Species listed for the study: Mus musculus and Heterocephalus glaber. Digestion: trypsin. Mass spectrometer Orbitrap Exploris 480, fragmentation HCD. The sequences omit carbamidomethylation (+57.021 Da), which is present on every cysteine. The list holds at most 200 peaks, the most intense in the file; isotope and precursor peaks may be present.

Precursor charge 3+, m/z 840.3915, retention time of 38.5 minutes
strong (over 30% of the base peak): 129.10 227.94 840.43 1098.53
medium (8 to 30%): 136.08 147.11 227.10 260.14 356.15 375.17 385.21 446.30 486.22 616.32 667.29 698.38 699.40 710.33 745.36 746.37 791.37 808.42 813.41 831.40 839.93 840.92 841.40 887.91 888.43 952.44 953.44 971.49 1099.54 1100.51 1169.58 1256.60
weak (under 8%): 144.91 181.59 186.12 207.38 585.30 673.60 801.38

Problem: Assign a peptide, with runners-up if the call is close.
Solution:
* MKDLQEPEEYSAGDLDHDLSVK (firm, 99%)

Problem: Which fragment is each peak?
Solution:
m/z 129.10: y1-H2O
m/z 136.08: Y immonium
m/z 147.11: y1
m/z 227.10: internal-EP
m/z 260.14: b2
m/z 356.15: internal-EPE
m/z 375.17: b3
m/z 446.30: y4
m/z 486.22: b8++
m/z 585.30: y11++
m/z 616.32: b5
m/z 667.29: b11-NH3++
m/z 698.38: y6
m/z 710.33: y13++
m/z 745.36: b6
m/z 813.41: y7
m/z 887.91: y16++
m/z 952.44: y17++
m/z 1098.53: y10
m/z 1099.54: y10 13C
m/z 1100.51: b9
m/z 1169.58: y11
m/z 1256.60: y12

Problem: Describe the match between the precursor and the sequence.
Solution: Computed m/z 840.3917, giving -0.3 ppm error.